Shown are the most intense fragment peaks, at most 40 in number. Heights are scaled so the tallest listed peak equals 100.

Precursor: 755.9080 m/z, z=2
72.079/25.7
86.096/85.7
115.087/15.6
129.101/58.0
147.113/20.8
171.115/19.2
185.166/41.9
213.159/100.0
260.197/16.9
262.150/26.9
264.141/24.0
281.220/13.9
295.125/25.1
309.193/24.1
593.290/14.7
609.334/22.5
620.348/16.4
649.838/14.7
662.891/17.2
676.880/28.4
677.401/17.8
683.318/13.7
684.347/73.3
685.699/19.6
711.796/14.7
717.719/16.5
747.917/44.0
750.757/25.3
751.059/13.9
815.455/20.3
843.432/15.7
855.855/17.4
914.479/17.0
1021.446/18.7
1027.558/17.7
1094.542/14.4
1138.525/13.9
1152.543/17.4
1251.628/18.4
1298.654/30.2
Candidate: LVLDLSC[Carbamidomethyl]EVSLLK with a sodium ion in place of a proton (+21.982 Da); the site is not settled (prob. 35%)
Fragment matches: 72.079 -> immonium V | 86.096 -> immonium L/I | 129.101 -> y1-H2O | 147.113 -> y1 | 185.166 -> a2 | 213.159 -> b2 | 260.197 -> y2 | 593.290 -> y10++ | 649.838 -> y11++ | 1138.525 -> b10 | 1251.628 -> b11 | 1298.654 -> y11

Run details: The biological material was derived from Equus caballus. Peptides were generated by digestion with trypsin. Acquired with CID fragmentation.